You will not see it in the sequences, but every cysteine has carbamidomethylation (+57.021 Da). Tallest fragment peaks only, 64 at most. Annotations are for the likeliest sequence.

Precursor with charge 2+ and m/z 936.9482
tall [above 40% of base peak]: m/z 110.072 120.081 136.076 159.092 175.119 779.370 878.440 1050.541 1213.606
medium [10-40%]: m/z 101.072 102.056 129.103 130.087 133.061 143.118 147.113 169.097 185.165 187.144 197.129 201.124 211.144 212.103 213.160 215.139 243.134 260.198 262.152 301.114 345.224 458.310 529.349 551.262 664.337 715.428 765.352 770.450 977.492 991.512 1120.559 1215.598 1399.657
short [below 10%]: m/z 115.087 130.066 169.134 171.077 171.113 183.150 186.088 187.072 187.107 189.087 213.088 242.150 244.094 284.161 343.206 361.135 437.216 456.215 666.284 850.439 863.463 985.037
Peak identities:
136.076 → Y immonium
143.118 → int. LG-CO
159.092 → W immonium
171.077 → int. TS-H2O
171.113 → int. LG
175.119 → y1
187.144 → a2
189.087 → int. TS
197.129 → b2-H2O
215.139 → b2
242.150 → int. ALG
284.161 → b3-H2O
345.224 → y3
361.135 → int. TSGD
456.215 → b5-H2O
458.310 → y4
529.349 → y5
715.428 → y6
1050.541 → y9
1213.606 → y10
Suggested sequence: LTSGDWYDGYWALGLR, 99%
Molecular formula: C88H121N21O25 | Mass error: -1.3 ppm | Explained intensity: 43% | Bond coverage: 8 of 15 | Protein: MORN repeat-containing protein 3 (Tb10.61.2100, Q388E6) | Position in protein: 573-588 | Organism: Trypanosoma brucei

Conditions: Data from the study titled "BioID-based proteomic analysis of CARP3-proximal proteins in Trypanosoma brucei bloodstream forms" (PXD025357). Material from Trypanosoma brucei was analysed. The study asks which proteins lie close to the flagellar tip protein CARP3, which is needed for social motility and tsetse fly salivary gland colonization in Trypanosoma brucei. Sample details: material: cells; time: bloodstream form. The peptides come from proteins digested with trypsin. Mass spectrometer: Q Exactive. The peak lists were processed by MaxQuant, which moves fragments of known charge to their 1+ m/z.